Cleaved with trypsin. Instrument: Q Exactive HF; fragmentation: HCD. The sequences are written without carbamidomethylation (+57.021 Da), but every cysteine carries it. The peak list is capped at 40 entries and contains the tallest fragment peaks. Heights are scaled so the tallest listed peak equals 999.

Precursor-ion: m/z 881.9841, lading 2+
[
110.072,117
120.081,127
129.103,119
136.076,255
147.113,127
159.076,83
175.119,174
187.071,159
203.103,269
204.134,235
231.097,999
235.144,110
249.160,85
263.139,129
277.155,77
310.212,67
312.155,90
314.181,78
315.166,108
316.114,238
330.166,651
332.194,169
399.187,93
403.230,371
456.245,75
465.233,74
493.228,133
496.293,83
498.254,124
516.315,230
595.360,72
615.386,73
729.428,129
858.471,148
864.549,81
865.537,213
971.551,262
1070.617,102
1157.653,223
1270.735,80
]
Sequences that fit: {"TEVYLSVLENVLAQGK": "99%"}
PTMs: none | Molecular formula: C79H131N19O26 | Monoisotopic mass: 1761.9513 Da | Mass error: +1.4 ppm | Bonds covered: 14 of 15 | Residues the ladder does not order: T1-E2
Identified fragments: y1 at 147.113 | y2 at 204.134 | y3 at 332.194 | y4 at 403.230 | y5 at 516.315 | y6 at 615.386 | y7 at 729.428 | y8 at 858.471 | y9 at 971.551 | y10 at 1070.617 | y11 at 1157.653 | y12 at 1270.735 | b2 at 231.097 | b3 at 330.166 | b4 at 493.228 | y1-H2O at 129.103 | y3-H2O at 314.181 | y3-NH3 at 315.166 | b3-H2O at 312.155 | a2 at 203.103 | a4 at 465.233 | int(VY-CO) at 235.144 | int(YL-CO) at 249.160 | int(VY) at 263.139 | int(YL) at 277.155 | int(VLEN) at 456.245 | imm. Y at 136.076